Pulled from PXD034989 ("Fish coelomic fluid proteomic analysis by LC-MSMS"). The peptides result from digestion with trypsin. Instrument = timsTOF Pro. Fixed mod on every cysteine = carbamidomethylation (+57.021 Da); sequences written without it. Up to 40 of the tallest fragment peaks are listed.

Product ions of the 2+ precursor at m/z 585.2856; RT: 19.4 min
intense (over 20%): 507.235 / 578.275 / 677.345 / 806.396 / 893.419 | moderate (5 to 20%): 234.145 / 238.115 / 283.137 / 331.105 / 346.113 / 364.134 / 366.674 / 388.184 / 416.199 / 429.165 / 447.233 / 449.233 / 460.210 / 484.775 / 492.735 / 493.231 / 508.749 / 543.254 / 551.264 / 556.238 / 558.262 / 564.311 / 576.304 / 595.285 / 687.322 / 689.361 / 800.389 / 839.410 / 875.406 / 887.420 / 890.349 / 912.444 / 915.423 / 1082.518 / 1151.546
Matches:
#1 YLSEVASGESK [0.99]
Mods: none | Monoisotopic mass: 1168.5612 Da | Share of listed intensity explained: 48% | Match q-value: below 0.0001 | Measured neutral mass: 1168.557 Da
Ions assigned:
| m/z | ion |
|---|---|
| 234.145 | y2 |
| 493.231 | b4 |
| 507.235 | y5 |
| 578.275 | y6 |
| 677.345 | y7 |
| 806.396 | y8 |
| 875.406 | y9-H2O |
| 893.419 | y9 |